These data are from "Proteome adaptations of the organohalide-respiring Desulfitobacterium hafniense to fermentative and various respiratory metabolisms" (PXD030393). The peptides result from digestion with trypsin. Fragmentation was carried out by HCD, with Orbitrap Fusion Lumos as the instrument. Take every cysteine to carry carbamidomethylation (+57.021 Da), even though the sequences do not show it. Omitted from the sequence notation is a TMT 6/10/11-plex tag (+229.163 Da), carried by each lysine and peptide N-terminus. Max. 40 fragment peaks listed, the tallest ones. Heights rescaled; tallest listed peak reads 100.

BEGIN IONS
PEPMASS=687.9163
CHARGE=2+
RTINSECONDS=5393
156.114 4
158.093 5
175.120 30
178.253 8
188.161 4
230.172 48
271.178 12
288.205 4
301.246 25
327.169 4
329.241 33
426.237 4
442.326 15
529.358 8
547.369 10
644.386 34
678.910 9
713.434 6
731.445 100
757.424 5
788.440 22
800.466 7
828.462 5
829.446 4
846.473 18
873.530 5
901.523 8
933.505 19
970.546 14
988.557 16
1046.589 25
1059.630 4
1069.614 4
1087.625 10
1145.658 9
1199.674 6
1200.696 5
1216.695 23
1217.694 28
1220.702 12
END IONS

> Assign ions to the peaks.
175.120,y1 +R
288.205,y2 +I
731.445,y7
846.473,y8 +N[Deamidated]
933.505,y9 +S
1046.589,y10 +L
329.241,b1 +V
442.326,b2 +L
529.358,b3 +S
644.386,b4 +N[Deamidated]
788.440,b6 +SG
901.523,b7 +I
988.557,b8 +S
1087.625,b9 +V
158.093,y1-NH3
271.178,y2-NH3
713.434,y7-H2O
828.462,y8-H2O
829.446,y8-NH3
970.546,b8-H2O
1069.614,b9-H2O
301.246,a1
873.530,a7
1059.630,a9
678.910,precursor-H2O 2+
230.172,cleaved tag

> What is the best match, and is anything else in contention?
{"VLSN[Deamidated]SGISVIR": "secure"}

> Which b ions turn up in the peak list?
b1, b2, b3, b4, b6, b7, b8 and b9.

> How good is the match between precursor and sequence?
The calculated m/z is 687.9113, so the error is +7.2 ppm.